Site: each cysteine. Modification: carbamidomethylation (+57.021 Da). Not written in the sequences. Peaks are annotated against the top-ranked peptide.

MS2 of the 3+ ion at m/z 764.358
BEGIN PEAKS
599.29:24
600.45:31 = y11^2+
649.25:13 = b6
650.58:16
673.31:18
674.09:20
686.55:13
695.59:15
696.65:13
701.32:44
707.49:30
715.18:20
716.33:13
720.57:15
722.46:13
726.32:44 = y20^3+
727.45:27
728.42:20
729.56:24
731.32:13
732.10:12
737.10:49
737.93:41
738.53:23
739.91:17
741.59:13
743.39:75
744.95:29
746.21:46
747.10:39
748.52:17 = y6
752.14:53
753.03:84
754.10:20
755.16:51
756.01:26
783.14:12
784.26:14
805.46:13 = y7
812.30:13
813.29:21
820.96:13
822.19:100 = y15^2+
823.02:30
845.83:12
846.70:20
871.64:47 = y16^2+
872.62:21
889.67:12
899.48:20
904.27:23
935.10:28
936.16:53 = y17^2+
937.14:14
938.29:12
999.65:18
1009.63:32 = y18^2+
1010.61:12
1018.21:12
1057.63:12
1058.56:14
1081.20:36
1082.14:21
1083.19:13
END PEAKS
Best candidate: DGTM(ox)EVSQIDHSAVGHYISTK
P(correct): 90%
Formula: C96H151N27O36S; Backbone bonds with an ion: 8 of 20; Residues whose order the peaks leave open: G2-T3, S7-D10, H11-V14, H16-K21

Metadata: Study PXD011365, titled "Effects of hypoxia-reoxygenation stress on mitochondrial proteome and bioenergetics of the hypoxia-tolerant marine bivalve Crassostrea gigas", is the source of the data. Derived from Magallana gigas. Experimental condition: material: gill mitochondria; extract: phosphoprotein-enriched mitochondrial proteins. The sample was digested using trypsin. MS2 resolution: low (0.5 m/z tolerance).